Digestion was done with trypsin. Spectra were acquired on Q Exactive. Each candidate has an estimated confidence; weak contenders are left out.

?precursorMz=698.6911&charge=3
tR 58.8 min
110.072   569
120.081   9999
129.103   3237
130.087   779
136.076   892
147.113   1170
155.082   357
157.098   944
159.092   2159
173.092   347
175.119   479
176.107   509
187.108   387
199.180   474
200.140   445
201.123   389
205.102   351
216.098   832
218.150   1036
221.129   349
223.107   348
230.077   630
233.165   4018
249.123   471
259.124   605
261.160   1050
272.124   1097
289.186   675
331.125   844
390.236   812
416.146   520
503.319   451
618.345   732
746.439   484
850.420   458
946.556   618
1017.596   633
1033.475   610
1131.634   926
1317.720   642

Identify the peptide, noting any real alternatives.
LFTNDADWNASLKDITAAK
Match probability: 99%

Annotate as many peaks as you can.
147.113 = y(1); 218.150 = y(2); 289.186 = y(3); 390.236 = y(4); 503.319 = y(5); 618.345 = y(6); 746.439 = y(7); 946.556 = y(9); 1017.596 = y(10); 1131.634 = y(11); 1317.720 = y(12); 261.160 = b(2); 129.103 = y(1)-H2O; 130.087 = y(1)-NH3; 200.140 = y(2)-H2O; 201.123 = y(2)-NH3; 187.108 = y(4)-NH3++; 233.165 = a(2); 155.082 = TA-H2O internal; 173.092 = TA internal; 216.098 = TN internal; 221.129 = FT-CO internal; 230.077 = ND internal; 249.123 = FT internal; 331.125 = TND internal; 120.081 = imm F; 159.092 = imm W

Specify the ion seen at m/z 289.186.
The annotation at m/z 289.186 is y(3), which stands for the last 3 residues (AAK), charge 1+.

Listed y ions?
y1, y2, y3, y4, y5, y6, y7, y9, y10, y11 and y12.

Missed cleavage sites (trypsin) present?
It contains 1, located after K13.